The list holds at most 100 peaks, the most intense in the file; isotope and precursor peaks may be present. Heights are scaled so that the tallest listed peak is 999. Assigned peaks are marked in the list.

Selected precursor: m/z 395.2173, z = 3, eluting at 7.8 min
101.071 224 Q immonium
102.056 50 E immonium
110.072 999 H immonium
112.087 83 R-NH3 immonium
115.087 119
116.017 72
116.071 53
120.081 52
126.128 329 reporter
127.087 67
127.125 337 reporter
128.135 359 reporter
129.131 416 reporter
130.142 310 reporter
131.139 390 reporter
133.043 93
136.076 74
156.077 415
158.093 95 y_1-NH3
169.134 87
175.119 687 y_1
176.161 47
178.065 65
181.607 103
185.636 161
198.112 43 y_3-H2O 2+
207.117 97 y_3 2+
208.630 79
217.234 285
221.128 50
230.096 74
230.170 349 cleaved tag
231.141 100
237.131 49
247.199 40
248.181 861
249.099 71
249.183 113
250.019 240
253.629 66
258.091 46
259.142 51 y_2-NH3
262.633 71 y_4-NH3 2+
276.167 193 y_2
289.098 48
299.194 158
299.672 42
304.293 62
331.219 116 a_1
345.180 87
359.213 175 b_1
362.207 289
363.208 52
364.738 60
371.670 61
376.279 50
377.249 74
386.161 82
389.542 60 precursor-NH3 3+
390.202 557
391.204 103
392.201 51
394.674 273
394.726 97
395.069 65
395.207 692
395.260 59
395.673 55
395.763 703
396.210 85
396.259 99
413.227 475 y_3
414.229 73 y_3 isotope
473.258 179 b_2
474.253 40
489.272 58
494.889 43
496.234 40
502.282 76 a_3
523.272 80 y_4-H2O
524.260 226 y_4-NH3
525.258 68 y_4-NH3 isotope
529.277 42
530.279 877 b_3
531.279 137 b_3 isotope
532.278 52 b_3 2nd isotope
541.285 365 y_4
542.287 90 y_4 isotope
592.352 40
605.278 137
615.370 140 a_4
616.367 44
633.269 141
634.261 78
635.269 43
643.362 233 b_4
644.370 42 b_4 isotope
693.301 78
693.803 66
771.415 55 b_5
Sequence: [TMT6plex]-ENGLQHTR
Reliability: 99%
Molecular formula: C46[13C]4H83N16[15N]O16; Precursor error: -0.6 ppm; Cleavages seen: 7 of 7; From protein: Plakophilin-2 (Pkp2, F1M7L9); Protein positions: 661-668; Taxon: Rattus norvegicus; Precursor neutral mass: 1182.630 Da

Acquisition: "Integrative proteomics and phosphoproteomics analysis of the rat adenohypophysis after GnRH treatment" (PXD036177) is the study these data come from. Sample: Rattus norvegicus. Digest: trypsin. Spectra were recorded on Q Exactive HF using HCD fragmentation.